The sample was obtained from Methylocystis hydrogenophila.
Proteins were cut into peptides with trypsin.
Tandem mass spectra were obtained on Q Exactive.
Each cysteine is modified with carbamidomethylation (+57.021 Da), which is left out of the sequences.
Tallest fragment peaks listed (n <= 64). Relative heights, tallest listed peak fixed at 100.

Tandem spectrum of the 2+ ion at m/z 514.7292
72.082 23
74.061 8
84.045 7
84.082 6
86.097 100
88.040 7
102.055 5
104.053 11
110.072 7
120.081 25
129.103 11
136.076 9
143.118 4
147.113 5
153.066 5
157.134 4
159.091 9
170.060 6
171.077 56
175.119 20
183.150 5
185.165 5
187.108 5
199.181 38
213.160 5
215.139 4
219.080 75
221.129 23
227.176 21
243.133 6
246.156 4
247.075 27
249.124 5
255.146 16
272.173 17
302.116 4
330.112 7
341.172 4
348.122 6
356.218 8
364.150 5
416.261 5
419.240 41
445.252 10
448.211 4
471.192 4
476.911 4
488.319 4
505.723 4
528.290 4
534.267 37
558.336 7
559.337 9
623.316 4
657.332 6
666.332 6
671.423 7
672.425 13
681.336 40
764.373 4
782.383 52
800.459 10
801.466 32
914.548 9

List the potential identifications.
DMTFDFPR
Confidence: 0.99

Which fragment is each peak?
219.080 a(2); 782.383 y(6); 419.240 y(3); 681.336 y(5); 534.267 y(4); 247.075 b(2); 120.081 F immonium; 221.129 internal TF-CO; 175.119 y(1); 272.173 y(2); 255.146 y(2)-NH3; 104.053 M immonium; 74.061 T immonium; 88.040 a(1); 330.112 b(3)-H2O; 348.122 b(3); 364.150 internal TFD; 249.124 internal TF; 341.172 y(5)++; 764.373 y(6)-H2O; 448.211 y(7)-H2O++; 505.723 parent-H2O++
Probable second peptide in the scan: ILELLAQAR, 2+, precursor 513.82. Ions: 227.176 b(2); 246.156 y(2); 356.218 b(3); 445.252 y(4); 558.336 y(5); 671.423 y(6); 800.459 y(7)